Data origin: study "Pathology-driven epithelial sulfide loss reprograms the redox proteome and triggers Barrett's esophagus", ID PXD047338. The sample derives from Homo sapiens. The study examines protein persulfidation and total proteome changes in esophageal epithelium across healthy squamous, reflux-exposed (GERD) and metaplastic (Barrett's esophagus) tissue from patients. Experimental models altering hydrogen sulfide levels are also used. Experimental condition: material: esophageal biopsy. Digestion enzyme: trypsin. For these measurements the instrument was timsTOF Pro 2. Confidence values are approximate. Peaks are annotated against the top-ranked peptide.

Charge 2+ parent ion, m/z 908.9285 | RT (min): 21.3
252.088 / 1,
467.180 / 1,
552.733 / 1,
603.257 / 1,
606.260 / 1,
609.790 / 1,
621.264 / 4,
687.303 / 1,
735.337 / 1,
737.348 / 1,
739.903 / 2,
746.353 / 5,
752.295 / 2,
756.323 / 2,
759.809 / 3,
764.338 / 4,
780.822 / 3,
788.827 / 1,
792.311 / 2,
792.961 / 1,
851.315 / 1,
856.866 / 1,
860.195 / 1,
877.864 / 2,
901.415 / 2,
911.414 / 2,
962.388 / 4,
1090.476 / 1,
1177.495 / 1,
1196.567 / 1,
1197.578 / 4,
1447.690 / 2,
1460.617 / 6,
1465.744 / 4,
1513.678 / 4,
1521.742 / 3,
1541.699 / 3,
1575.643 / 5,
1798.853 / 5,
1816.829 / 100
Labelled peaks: 1816.829 precursor; 1460.617 y12; 1575.643 y13; 962.388 y7; 1513.678 b13; 621.264 y4; 603.257 y4-H2O; 1196.567 b11; 1090.476 y8; 1177.495 y9
Proposed peptides:
1) IKDPDASKPEDW(+15.99)DER | possible